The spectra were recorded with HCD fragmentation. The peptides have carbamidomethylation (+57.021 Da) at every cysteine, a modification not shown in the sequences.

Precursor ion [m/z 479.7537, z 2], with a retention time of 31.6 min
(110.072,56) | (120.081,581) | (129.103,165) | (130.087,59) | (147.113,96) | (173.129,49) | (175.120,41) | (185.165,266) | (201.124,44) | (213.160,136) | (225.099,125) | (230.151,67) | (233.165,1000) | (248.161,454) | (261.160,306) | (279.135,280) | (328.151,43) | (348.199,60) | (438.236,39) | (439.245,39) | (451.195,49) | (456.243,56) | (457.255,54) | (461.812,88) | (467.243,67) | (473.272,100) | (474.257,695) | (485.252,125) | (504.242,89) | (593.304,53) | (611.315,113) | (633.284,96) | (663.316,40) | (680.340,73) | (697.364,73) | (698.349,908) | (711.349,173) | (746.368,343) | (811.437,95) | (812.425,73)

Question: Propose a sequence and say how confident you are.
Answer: FLSHPQ(+0.98)TK
Match confidence: very high

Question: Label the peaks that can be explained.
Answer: immonium H (110.072) | immonium F (120.081) | y1-H2O (129.103) | y1-NH3 (130.087) | y1 (147.113) | internal-LS-CO (173.129) | internal-LS (201.124) | internal-SH (225.099) | y2-H2O (230.151) | a2 (233.165) | y2 (248.161) | b2 (261.160) | internal-PQ(+0.98)T (328.151) | internal-SHPQ(+0.98) (451.195) | y4-H2O (456.243) | a4 (457.255) | b4-H2O (467.243) | y4 (474.257) | b4 (485.252) | y5-H2O (593.304) | y5 (611.315) | y6-H2O (680.340) | y6 (698.349) | b6 (711.349) | y7 (811.437)

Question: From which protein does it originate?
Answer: Hemoglobin subunit zeta (HBZ, P02008), residues 34 to 41.

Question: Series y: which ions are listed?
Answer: y1, y2, y4, y5, y6 and y7.